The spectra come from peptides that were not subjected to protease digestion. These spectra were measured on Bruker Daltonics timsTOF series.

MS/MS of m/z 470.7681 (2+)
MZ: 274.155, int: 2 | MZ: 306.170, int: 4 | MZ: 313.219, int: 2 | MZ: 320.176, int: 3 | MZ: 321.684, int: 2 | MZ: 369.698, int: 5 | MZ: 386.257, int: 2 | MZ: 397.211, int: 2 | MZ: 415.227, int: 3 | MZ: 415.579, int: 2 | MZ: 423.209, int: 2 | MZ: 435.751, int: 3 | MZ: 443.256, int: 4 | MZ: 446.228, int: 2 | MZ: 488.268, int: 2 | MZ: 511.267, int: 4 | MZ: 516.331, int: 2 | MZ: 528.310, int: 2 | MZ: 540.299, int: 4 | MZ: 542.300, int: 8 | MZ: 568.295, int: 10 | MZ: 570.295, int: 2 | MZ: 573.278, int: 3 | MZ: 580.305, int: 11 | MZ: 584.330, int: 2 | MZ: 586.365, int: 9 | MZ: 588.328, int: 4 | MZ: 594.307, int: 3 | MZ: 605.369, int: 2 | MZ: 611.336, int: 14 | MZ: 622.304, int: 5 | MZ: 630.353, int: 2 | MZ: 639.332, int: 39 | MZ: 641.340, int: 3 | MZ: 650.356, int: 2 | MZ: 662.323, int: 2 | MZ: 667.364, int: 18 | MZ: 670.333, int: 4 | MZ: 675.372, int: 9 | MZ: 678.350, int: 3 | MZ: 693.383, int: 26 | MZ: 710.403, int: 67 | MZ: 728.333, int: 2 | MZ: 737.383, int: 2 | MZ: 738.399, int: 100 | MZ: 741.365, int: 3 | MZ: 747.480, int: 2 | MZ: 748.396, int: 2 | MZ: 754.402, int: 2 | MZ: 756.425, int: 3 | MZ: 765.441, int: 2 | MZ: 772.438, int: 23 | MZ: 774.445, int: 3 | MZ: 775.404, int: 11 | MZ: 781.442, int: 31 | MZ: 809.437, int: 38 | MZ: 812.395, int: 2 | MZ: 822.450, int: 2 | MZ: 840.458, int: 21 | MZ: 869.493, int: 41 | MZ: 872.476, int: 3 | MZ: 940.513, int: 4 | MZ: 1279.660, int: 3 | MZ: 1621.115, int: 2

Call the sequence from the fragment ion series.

Precursor m/z 470.7681, charge 2+, neutral mass 939.522 Da.

y series, read from the C-terminus, starting from water plus a proton (19.018):
y? 586.365: +567.347 = a stretch of undetermined residues
y? 772.438: +186.073 = W
y? 869.493: +97.055 = P
From the final y ion to the full peptide (MH+): 71.04 = A

From a start of one proton (1.007), the b ions read from the N-terminal end:
b? 511.267: +510.260 = a stretch of undetermined residues
b? 568.295: +57.028 = G
b? 639.332: +71.037 = A
b? 738.399: +99.067 = V
b? 809.437: +71.038 = A
MH+ minus water minus the last b ion: 113.08 = L/I

b 511.267 plus y 586.365 differs from the neutral mass plus two protons by 156.10 = R

Calculated mass 939.529 Da; matched peptide APWRGAVAL. Caveat: nothing in these steps tells L from I.

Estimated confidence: 99%
Peak annotations: 586.365 -> y6, 772.438 -> y7, 869.493 -> y8, 511.267 -> b4, 568.295 -> b5, 639.332 -> b6, 738.399 -> b7, 369.698 -> b7^2, 809.437 -> b8, 622.304 -> b6-17, 540.299 -> a5, 611.336 -> a6, 710.403 -> a7, 781.442 -> a8, 667.364 -> int PWRGAV